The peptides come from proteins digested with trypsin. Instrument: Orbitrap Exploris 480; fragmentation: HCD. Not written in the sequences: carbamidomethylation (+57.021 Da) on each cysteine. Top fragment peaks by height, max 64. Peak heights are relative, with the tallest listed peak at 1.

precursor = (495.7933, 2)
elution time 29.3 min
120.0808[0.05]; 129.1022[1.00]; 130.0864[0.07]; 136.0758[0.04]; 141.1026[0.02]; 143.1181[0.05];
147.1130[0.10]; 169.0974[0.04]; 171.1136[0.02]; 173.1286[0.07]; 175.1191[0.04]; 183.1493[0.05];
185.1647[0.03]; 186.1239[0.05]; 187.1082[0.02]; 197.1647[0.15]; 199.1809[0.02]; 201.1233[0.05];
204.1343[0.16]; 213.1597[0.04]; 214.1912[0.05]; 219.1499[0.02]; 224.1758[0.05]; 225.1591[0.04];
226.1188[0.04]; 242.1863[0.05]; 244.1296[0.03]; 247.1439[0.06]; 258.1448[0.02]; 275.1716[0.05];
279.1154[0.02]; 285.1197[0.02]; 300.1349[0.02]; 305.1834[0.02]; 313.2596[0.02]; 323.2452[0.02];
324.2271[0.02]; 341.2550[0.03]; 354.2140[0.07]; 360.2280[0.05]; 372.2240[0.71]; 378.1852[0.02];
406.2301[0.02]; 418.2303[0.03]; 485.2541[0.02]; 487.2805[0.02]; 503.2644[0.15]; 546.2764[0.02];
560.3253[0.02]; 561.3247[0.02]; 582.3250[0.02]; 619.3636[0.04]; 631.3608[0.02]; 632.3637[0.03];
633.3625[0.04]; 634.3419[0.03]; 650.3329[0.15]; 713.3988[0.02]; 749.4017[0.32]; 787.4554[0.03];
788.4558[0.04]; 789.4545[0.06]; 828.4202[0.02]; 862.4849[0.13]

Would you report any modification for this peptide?
No modifications to list.

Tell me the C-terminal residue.
Lysine, K.

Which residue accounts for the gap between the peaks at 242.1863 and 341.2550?
The gap amounts to 99.0687; the matching residue is valine (V) at residue mass 99.0684.

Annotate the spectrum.
y1-H2O = 129.1022 | y4 = 372.2240 | y7 = 749.4017 | y2 = 204.1343 | y6 = 650.3329 | y5 = 503.2644 | y8 = 862.4849 | y1 = 147.1130 | y1-NH3 = 130.0864 | y4-H2O = 354.2140 | internal VF = 247.1439 | internal IVF = 360.2280 | y3 = 275.1716 | b2 = 242.1863 | y2-H2O = 186.1239 | a2 = 214.1912 | F immonium = 120.0808 | b2-H2O = 224.1758 | b5 = 619.3636 | internal PAG = 226.1188 | internal PA = 169.0974 | b2-NH3 = 225.1591 | internal IV = 213.1597 | b3 = 341.2550 | internal IV-CO = 185.1647 | b7 = 787.4554 | a3 = 313.2596 | b3-H2O = 323.2452 | y3-NH3 = 258.1448 | internal VF-CO = 219.1499 | internal PA-CO = 141.1026 | p-NH3 2+ = 487.2805 | internal VFM = 378.1852 | y2-NH3 = 187.1082 | internal FM = 279.1154 | internal MPA = 300.1349 | b3-NH3 = 324.2271

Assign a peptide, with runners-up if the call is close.
KIVFMPAGK
Assignment confidence: firm, 99%